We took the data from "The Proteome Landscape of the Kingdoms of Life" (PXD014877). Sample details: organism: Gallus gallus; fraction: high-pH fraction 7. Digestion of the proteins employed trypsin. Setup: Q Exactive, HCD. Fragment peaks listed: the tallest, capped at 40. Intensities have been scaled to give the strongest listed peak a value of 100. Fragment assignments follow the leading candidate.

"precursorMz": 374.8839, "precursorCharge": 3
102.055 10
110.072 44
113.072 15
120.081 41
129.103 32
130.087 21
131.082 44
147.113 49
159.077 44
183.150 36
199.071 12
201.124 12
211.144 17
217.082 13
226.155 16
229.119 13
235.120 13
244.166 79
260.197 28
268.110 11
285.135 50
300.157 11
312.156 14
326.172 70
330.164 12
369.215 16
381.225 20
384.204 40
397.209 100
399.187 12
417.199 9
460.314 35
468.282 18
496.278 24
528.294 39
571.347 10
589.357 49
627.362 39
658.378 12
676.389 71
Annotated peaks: 397.209 [b(4)]; 244.166 [y(2)]; 326.172 [b(3)]; 285.135 [internal-FH]; 147.113 [y(1)]; 110.072 [imm H]; 120.081 [imm F]; 384.204 [internal-VFH]; 627.362 [y(5)]; 528.294 [y(4)]; 183.150 [a(2)]; 129.103 [y(1)-H2O]; 496.278 [b(5)]; 130.087 [y(1)-NH3]; 381.225 [y(3)]; 468.282 [a(5)]; 211.144 [b(2)]; 369.215 [a(4)]; 226.155 [y(2)-H2O]; 229.119 [internal-LD]; 235.120 [internal-HP]; 201.124 [internal-LD-CO]; 300.157 [internal-LDA]
Plausible peptides:
1. PLDAVVFHPK (90%)
Mods: none; Theoretical neutral mass: 1121.6233 Da; Mass error: +5.8 ppm; Explained intensity: 67%; Backbone bonds with an ion: 8 of 9; Source protein: Porphobilinogen deaminase (HMBS, A0A8V0ZS97); Position in protein: 116-125; Neutral mass: 1121.630 Da; Cleavage: one end was not made by the enzyme; Order not fixed by the main ion series: P1-L2